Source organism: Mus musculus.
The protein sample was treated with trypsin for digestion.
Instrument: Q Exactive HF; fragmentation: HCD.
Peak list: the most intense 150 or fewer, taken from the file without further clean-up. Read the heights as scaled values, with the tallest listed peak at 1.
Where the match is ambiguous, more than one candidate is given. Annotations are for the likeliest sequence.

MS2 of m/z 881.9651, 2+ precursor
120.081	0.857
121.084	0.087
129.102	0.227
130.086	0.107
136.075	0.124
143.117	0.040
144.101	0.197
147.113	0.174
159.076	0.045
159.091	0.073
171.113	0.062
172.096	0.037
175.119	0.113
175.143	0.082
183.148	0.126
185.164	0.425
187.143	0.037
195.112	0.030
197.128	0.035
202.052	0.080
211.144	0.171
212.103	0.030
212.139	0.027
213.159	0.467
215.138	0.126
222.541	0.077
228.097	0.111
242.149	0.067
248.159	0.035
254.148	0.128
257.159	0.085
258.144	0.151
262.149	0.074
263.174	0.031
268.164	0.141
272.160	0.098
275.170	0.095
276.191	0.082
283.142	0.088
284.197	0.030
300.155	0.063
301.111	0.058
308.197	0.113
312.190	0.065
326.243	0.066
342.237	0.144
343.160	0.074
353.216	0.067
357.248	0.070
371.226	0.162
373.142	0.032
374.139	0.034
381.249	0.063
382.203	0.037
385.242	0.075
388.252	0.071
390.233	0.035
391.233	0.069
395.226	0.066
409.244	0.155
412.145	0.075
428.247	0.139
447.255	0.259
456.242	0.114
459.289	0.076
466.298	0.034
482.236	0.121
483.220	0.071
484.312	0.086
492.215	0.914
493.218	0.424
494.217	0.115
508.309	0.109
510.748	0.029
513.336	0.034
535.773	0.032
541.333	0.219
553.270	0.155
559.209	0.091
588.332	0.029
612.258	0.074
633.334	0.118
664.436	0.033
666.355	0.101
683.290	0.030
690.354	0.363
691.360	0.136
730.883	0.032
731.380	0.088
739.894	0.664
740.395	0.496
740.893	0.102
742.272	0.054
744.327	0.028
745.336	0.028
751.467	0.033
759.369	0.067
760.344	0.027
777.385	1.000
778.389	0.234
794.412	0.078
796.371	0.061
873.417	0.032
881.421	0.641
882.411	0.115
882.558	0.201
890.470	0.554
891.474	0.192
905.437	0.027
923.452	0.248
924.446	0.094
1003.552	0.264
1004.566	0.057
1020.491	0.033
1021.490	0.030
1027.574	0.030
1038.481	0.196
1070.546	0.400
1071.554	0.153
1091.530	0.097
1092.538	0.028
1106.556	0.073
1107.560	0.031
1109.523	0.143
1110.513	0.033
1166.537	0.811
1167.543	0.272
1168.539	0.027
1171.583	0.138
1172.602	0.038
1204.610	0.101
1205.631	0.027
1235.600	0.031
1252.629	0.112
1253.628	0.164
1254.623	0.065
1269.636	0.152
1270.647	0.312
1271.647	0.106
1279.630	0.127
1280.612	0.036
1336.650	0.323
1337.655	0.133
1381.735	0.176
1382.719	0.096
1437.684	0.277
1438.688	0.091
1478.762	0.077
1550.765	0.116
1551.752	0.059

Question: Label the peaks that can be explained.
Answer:
- Y immonium, 136.075
- y1, 175.119
- a2, 185.164
- b2, 213.159
- int(IGA), 242.149
- int(LTG-H2O), 254.148
- y2, 262.149
- int(LTG), 272.160
- b3, 326.243
- int(ILTG), 385.242
- b5-H2O, 466.298
- y4, 482.236
- b5, 484.312
- y9-H2O++, 510.748
- y5, 553.270
- y6, 666.355
- y7-NH3, 777.385
- y7-NH3 iso1, 778.389
- y7, 794.412
- y8-H2O, 905.437
- y8, 923.452
- y9, 1038.481
- y10, 1109.523
- y11, 1166.537
- y11 iso1, 1167.543
- y11 iso2, 1168.539
- y12, 1279.630
- y13, 1336.650
- y13 iso1, 1337.655
- y14, 1437.684
- y14 iso1, 1438.688
- y15, 1550.765

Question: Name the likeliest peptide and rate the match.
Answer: VILTGIGADEQLAGYSR, confident
Looks chimeric with: LGLPPLTPEQQEALQK, 2+, precursor 881.49. Ions: y1 147.113, b2 171.113, y2 275.170, b3 284.197, b4 381.249, y3 388.252, y4 459.289, y5 588.332, y9 1070.546, y12 1381.735